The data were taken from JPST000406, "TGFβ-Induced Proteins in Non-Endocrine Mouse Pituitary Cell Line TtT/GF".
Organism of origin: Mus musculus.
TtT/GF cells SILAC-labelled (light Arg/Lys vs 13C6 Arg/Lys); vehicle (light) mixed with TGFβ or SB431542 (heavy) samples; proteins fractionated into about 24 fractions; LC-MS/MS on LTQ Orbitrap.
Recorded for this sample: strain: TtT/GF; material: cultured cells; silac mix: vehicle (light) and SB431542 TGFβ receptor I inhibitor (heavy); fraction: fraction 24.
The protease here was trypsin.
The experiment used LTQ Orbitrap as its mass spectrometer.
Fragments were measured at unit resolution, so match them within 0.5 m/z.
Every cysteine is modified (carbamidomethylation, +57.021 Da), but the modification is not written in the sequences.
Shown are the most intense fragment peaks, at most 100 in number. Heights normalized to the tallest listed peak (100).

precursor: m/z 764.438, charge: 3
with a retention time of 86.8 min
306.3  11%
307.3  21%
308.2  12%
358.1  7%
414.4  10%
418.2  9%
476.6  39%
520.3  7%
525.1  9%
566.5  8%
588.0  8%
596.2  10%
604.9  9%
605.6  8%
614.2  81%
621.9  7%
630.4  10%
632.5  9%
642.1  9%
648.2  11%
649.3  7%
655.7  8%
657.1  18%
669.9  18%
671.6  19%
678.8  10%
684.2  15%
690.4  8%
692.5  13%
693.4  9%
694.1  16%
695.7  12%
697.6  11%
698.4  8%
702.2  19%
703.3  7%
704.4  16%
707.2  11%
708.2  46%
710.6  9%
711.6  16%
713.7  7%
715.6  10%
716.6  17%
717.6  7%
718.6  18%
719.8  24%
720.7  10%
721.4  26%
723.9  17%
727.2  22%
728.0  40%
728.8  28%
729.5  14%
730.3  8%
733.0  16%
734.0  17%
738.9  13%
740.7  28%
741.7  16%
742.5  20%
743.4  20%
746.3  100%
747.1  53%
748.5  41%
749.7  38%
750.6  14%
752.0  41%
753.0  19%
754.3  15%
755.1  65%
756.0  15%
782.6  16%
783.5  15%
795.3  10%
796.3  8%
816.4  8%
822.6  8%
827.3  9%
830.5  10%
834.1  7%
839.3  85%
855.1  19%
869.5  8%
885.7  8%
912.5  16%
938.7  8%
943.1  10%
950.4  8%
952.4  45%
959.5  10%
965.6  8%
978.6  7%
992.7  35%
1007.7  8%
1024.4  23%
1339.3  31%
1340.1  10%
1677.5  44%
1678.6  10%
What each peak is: 476.6: y(10)(2+), 525.1: b(5), 604.9: b(13)(2+), 614.2: y(6), 727.2: y(7), 728.0: y(16)(2+), 782.6: b(17)(2+), 830.5: b(18)-H2O(2+), 839.3: b(18)(2+), 912.5: y(20)(2+), 952.4: y(10), 992.7: b(21)(2+), 1339.3: b(14), 1340.1: b(14) isotope, 1677.5: b(18), 1678.6: b(18) isotope
Shortlist:
#1 QILLGPNTGLSGGMPGALPPLPGK(+6.02), fairly confident, 90%
Modifications: a heavy SILAC label on K24
Formula: C97[13C]6H173N27O29S
Matched intensity: 27%
Bond coverage: 8 of 23
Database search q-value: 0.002
Precursor neutral mass: 2290.292 Da
Residues the ladder does not order: Q1-L4, P6-T8, G9-G13, P15-A17, P19-L21, P22-K24